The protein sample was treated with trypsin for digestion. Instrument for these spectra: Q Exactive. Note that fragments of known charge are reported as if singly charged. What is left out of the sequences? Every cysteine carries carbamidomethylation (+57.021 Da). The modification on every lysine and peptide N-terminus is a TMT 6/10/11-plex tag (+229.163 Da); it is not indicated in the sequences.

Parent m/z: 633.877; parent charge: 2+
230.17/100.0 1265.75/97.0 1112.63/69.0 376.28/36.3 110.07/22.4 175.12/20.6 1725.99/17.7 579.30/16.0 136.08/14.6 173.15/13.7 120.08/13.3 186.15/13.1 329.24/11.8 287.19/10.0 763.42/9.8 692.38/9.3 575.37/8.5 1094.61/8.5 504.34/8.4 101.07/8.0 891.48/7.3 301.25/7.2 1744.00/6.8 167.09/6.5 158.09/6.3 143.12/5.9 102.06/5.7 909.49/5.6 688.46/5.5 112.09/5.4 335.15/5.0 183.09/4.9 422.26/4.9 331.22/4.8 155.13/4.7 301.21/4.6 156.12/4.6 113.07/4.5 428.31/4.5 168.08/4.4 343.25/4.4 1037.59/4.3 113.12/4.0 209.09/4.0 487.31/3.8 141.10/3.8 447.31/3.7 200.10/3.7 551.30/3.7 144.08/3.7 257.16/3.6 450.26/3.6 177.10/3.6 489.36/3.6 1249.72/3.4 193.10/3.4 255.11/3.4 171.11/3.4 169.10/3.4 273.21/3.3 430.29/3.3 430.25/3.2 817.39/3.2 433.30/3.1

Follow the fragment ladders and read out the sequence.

The precursor is at m/z 633.877, its charge is 2+, and its neutral mass is 1265.739 Da.

The y ladder begins at 19.018 (water plus a proton) and is read from the C-terminus:
y1 376.28: +357.26 = K(+229.16)
y2 504.34: +128.06 = Q
y3 575.37: +71.03 = A
y4 688.46: +113.09 = L/I
From the end of the y ladder to the whole peptide (MH+): 578.29 = a mass that would fit W + Y, after taking off the terminal +229.16

b fragments, read from the N-terminus, starting with one proton (1.007):
b1 287.19: +286.18 = G with the terminal +229.16
b2 450.26: +163.07 = Y
b3 579.30: +129.04 = E
b4 692.38: +113.08 = L/I
b5 763.42: +71.04 = A
b6 891.48: +128.06 = Q
Gap from the last b ion to MH+ - H2O: 357.26 = K(+229.16)

For the matched peptide, GYELAQK, the calculated mass is 1265.739 Da. Telling L from I takes more than these masses.

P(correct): 0.99
Peak labels: 101.07 = Q immonium | 102.06 = E immonium | 136.08 = Y immonium | 230.17 = intact tag | 287.19 = b1 | 376.28 = y1 | 422.26 = a2 | 450.26 = b2 | 487.31 = y2-NH3 | 504.34 = y2 | 551.30 = a3 | 575.37 = y3 | 579.30 = b3 | 688.46 = y4 | 692.38 = b4 | 763.42 = b5 | 891.48 = b6